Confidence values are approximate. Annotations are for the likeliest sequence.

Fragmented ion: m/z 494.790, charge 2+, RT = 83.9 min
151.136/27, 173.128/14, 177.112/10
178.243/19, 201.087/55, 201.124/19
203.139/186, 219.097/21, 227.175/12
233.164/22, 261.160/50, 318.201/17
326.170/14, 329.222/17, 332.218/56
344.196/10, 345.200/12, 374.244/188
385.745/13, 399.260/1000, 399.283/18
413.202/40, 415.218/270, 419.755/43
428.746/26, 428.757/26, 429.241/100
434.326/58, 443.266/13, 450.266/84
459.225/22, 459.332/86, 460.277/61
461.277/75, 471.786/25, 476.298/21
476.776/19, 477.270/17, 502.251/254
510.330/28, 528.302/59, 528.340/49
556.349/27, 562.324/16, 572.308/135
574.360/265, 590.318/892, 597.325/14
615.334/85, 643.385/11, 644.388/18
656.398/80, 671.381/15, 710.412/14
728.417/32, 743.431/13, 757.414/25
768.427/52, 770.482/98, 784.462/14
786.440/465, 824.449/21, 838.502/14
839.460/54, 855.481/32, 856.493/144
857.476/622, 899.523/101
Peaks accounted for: 399.26 (y4+), 590.32 (b5+), 857.48 (b8+), 786.44 (b7+), 374.24 (b3+), 203.14 (y2+), 572.31 (b5-H2O+), 615.33 (y6+), 461.28 (b4+), 528.30 (y5+), 839.46 (b8-H2O+), 768.43 (b7-H2O+), 261.16 (b2+), 413.20 (internal SEPV), 728.42 (y7+), 233.16 (a2+), 201.12 (internal LS), 562.32 (a5+), 173.13 (internal LS-CO), 326.17 (internal EPV), 597.33 (y6-H2O+), 710.41 (y7-H2O+), 443.27 (b4-H2O+), 227.18 (internal LL)
Possible identities:
#1 FLLSEPVAL - very high, 99%
Modified residues: none
Theoretical neutral mass: 987.5641 Da
Matched intensity: 63%
Bond coverage: 6 of 8
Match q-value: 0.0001
From protein: Adhesion G-protein coupled receptor G1 (ADGRG1, Q9Y653)
Position in protein: 460-468
Taxon: Homo sapiens
Neutral mass: 987.565 Da
Looks chimeric with: FLLLSPVEA (2+), giving 219.10 (y2+), 415.22 (y4+), 502.25 (y5+), 574.36 (b5+), 770.48 (b7+), 899.52 (b8+)

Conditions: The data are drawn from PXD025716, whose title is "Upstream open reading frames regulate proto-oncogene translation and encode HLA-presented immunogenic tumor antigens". Organism(s): Homo sapiens. Sample details: material: CD34-enriched hematopoietic progenitor cells from mobilized blood; clinical group: benign (no hematological malignancy); extract: HLA class I peptides (W6/32 immunoaffinity); method: nano-LC-MS/MS, Orbitrap Fusion Lumos, CID, positive. The samples were not digested with a protease. Fragmentation by CID.